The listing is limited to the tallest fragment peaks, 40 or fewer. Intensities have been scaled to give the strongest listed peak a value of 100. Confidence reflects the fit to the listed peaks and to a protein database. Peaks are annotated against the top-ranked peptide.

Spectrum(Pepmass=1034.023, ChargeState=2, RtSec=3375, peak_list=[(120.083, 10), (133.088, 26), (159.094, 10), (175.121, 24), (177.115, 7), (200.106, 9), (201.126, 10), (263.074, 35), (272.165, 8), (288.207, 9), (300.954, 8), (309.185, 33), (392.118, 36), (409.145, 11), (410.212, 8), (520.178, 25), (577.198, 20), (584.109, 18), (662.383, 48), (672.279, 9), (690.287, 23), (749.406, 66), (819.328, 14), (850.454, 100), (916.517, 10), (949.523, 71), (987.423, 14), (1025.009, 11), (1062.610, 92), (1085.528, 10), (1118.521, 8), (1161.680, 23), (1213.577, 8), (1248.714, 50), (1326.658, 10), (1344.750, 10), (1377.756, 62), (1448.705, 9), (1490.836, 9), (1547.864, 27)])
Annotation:
- 175.121: y1+ +R
- 288.207: y2+ +L
- 749.406: y6+
- 850.454: y7+ +T
- 949.523: y8+ +V
- 1062.610: y9+ +L
- 1161.680: y10+ +V
- 1248.714: y11+ +S
- 1377.756: y12+ +E
- 1490.836: y13+ +I
- 1547.864: y14+ +G
- 263.074: b2+ +M(+15.99)D
- 392.118: b3+ +E
- 520.178: b4+ +Q
- 577.198: b5+ +G
- 690.287: b6+ +I
- 819.328: b7+ +E
- 1118.521: b10+ +SVL
- 672.279: b6-H2O+
- 987.423: b9-H2O+
- 1025.009: precursor-H2O++
- 201.126: VT internal
Candidate: M(+15.99)DEQGIESVLVTSPYNLR, 99%
Modified residues: oxidation on M1
Monoisotopic mass: 2065.9990 Da
Explained intensity: 74%
Neutral mass: 2066.031 Da

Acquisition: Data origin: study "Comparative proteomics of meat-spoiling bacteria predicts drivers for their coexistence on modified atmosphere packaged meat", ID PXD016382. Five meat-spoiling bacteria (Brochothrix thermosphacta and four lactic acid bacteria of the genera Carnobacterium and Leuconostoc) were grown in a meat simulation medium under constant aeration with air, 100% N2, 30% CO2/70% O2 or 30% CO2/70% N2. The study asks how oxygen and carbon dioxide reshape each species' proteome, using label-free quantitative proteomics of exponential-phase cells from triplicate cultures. Recorded for this sample: material: bacterial cells; medium: meat simulation medium; time: exponential growth phase. Digestion was done with trypsin. Fragmentation: HCD; instrument: Q Exactive HF-X.